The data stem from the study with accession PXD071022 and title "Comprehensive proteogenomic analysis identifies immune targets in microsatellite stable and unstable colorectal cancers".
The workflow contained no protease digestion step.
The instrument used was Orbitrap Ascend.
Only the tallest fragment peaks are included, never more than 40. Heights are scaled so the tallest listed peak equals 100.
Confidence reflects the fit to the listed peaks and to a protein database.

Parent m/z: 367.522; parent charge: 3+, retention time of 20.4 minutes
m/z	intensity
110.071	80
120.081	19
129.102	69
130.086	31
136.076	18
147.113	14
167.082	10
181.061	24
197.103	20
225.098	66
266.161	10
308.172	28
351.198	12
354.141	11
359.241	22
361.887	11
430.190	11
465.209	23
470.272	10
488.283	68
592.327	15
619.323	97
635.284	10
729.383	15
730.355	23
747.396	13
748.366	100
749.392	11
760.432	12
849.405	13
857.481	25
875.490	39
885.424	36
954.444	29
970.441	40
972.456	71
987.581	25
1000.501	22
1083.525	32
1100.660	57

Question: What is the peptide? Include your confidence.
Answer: KSHEMERAL, 99%

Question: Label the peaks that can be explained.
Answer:
  110.071 imm(H)
  197.103 int SH-28
  225.098 int SH
  354.141 int SHE
  359.241 y3
  465.209 b4-17
  470.272 y4-18
  488.283 y4
  619.323 y5
  730.355 y6-18
  748.366 y6
  885.424 y7
  954.444 y8-18
  972.456 y8